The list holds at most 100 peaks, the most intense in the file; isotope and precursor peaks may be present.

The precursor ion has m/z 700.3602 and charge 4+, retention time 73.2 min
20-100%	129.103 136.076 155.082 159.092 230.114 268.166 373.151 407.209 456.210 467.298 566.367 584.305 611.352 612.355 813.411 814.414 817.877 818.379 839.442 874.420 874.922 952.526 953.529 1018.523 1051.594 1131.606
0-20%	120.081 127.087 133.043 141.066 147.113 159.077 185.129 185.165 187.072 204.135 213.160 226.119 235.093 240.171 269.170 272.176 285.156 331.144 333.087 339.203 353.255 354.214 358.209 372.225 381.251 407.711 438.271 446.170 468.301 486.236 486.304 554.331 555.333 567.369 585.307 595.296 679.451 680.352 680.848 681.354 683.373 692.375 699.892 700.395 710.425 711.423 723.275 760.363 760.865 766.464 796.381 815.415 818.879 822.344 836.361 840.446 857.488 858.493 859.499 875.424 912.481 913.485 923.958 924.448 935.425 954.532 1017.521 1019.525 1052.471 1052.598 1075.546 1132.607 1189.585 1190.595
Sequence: GEWIKPGAIVIDC(cam)GINYVPDDKKPN
Estimated probability: 0.99
Also possible: none close
Mods: carbamidomethylation on C13
Chemical formula: C126H196N32O38S
Theoretical neutral mass: 2797.4109 Da
Precursor neutral mass: 2797.412 Da
Order not shown by the fragments: G1-E2, K5-A8, G14-I15, P19-D21, P24-N25
Fragment matches: C(cam) immonium at 133.043; Y immonium at 136.076; a2 at 159.077; W immonium at 159.092; int. AI at 185.129; int. IV-CO at 185.165; b2 at 187.072; int. IV at 213.160; int. PGA at 226.119; y2 at 230.114; int. GIN at 285.156; int. C(cam)GI at 331.144; int. DC(cam)G at 333.087; int. PGAI at 339.203; int. KPGA at 354.214; y3 at 358.209; int. DKK at 372.225; b3 at 373.151; y7++ at 407.209; y7++ 13C at 407.711; int. PGAIV at 438.271; int. IDC(cam)G at 446.170; int. PDDK at 456.210; b4 at 486.236; y4 at 486.304; y5-NH3 at 584.305; y5-NH3 13C at 585.307; y10++ at 595.296; y12++ at 680.352; y12++ 13C at 680.848; int. PDDKKP at 681.354; y13++ at 760.363; y13++ 13C at 760.865; y7-NH3 at 796.381; y7 at 813.411; y7 13C at 814.414; y7 13C2 at 815.415; y14++ at 817.877; y14++ 13C at 818.379; y14++ 13C2 at 818.879; b8 at 839.442; b8 13C at 840.446; y15++ at 874.420; y15++ 13C at 874.922; y15++ 13C2 at 875.424; y8 at 912.481; y8 13C at 913.485; y16++ at 923.958; b9 at 952.526; b9 13C at 953.529; b9 13C2 at 954.532; b10 at 1051.594; b10 13C at 1052.598; y9 at 1075.546; y10 at 1189.585; y10 13C at 1190.595
Probably mixed in: GPILC(cam)FVGPPGVGK [z=2] - y1 at 147.113; b2 at 155.082; y2 at 204.135; b3 at 268.166; b4 at 381.251; y6 at 554.331; y7 at 611.352; y8 at 710.425; y9 at 857.488; y10 at 1017.521

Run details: Source organism: Homo sapiens. Sample details: material: kidney tissue; method: LC-MS/MS, Q Exactive HF. MS/MS fragmentation: HCD.